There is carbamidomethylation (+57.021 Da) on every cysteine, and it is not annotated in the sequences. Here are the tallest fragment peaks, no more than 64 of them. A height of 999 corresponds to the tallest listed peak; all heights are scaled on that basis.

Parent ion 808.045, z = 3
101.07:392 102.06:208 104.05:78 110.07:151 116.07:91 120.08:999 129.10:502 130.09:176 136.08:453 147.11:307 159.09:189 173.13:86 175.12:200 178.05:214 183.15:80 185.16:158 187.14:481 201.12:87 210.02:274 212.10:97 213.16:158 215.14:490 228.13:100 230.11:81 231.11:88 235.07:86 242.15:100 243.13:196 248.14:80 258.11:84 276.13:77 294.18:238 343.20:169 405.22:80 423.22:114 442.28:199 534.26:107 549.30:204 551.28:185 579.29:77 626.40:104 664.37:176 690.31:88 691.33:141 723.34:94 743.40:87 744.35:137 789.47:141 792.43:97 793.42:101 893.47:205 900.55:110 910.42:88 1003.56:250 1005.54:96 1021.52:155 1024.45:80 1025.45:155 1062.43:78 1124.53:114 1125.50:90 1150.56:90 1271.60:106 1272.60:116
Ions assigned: 147.11 [y_1 +K], 294.18 [y_2 +F], 423.22 [y_3 +E], 551.28 [y_4 +Q], 664.37 [y_5 +I], 792.43 [y_6 +Q], 893.47 [y_7 +T], 1021.52 [y_8 +Q], 1150.56 [y_9 +E], 243.13 [b_2 +IE], 744.35 [b_8], 129.10 [y_1-H2O], 130.09 [y_1-NH3], 405.22 [y_3-H2O], 534.26 [y_4-NH3], 215.14 [a_2], 343.20 [int(TQI)], 101.07 [immonium Q], 102.06 [immonium E], 104.05 [immonium M], 120.08 [immonium F]
What it could be:
1) IEGGSSNVFSM(+15.99)FEQTQIQEFK (almost certain)
Molecular formula: C106H160N26O37S
Share of listed intensity explained: 46%
Bonds covered: 11 of 20
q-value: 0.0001
Observed mass: 2421.113 Da
Order taken from the database: I1-E2, G3-V8, F9-F12

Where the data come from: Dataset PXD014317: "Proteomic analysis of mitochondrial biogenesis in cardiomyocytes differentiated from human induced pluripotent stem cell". The study's record names Homo sapiens and Mus musculus. Conditions of this sample: material: heart; time: neonatal (postnatal day 1); extract: mitochondria-enriched protein extract. Digestion enzyme: trypsin. The instrument was Q Exactive.